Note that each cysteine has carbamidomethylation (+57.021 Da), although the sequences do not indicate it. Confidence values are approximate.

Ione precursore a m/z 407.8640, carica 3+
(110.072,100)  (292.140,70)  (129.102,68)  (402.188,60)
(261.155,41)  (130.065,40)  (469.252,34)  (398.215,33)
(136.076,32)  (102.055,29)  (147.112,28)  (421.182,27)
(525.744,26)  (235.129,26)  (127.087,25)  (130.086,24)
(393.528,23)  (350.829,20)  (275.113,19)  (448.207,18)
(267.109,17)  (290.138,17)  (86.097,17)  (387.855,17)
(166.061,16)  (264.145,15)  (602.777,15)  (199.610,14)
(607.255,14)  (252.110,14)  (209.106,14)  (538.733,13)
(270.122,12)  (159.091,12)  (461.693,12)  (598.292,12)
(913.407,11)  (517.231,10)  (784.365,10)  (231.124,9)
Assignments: 110.072 -> Imm-H; 292.140 -> b2-NH3; 129.102 -> y1-H2O; 402.188 -> precursor-NH3+++; 261.155 -> y2; 469.252 -> y4; 398.215 -> y3; 102.055 -> Imm-E; 147.112 -> y1; 421.182 -> b3-NH3; 525.744 -> y8++; 235.129 -> y4++; 130.086 -> y1-NH3; 350.829 -> y8+++; 448.207 -> y7-H2O++; 267.109 -> int HE; 199.610 -> y3++; 607.255 -> b4-NH3; 252.110 -> int HN; 159.091 -> Imm-W; 598.292 -> y5; 913.407 -> y7; 517.231 -> y8-NH3++; 784.365 -> y6
Plausible peptides:
1. [+43.0058]-KHEWEAHNK, probability 99%
Mods: carbamylation on the N-terminus
Calculated monoisotopic mass: 1220.5687 Da
Matched intensity: 71%
Backbone bonds with an ion: 8 of 8
Protein's organism: Homo sapiens

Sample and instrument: Species sampled: Homo sapiens. Recorded for this sample: strain: LoVo. Protease for the digest: trypsin. Fragmentation: HCD.